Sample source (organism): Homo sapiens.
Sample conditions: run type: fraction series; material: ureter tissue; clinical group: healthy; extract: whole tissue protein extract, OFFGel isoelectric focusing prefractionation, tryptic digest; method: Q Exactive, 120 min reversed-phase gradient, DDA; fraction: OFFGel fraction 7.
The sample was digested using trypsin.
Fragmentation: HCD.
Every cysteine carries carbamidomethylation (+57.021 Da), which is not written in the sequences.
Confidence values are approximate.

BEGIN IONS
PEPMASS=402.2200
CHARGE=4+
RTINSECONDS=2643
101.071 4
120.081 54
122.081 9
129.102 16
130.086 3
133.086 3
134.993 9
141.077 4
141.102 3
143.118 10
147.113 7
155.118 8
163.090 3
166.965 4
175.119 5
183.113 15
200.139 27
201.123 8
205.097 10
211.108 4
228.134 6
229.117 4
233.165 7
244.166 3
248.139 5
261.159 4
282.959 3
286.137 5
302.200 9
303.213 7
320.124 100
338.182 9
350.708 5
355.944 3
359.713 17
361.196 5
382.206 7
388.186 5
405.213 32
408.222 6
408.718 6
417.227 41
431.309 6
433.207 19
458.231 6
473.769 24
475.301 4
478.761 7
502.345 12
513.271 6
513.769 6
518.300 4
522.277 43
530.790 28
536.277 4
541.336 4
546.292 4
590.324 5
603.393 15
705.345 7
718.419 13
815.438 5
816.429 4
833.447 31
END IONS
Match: FGDLLNIDDTAKRK (0.99)
Molecular formula: C70H116N20O23; Bond coverage: 12 of 13; Protein match: Sorbin and SH3 domain-containing protein 1 (SORBS1, Q9BX66); Species: Homo sapiens; Residues whose order the peaks leave open: F1-G2
Assigned peaks:
Imm-F: 120.081
y1-H2O: 129.102
y1-NH3: 130.086
y1: 147.113
int. AK: 200.139
int. DL-CO: 201.123
b2: 205.097
int. LN: 228.134
int. DL: 229.117
int. GDL: 286.137
y5++: 302.200
y2: 303.213
b3: 320.124
y6-H2O++: 350.708
y6++: 359.713
a4: 405.213
y7-H2O++: 408.222
y7-NH3++: 408.718
y7++: 417.227
y3: 431.309
b4: 433.207
y8++: 473.769
y4: 502.345
a5: 518.300
y9-NH3++: 522.277
y9++: 530.790
b5: 546.292
y5: 603.393
y6: 718.419
y7-H2O: 815.438
y7: 833.447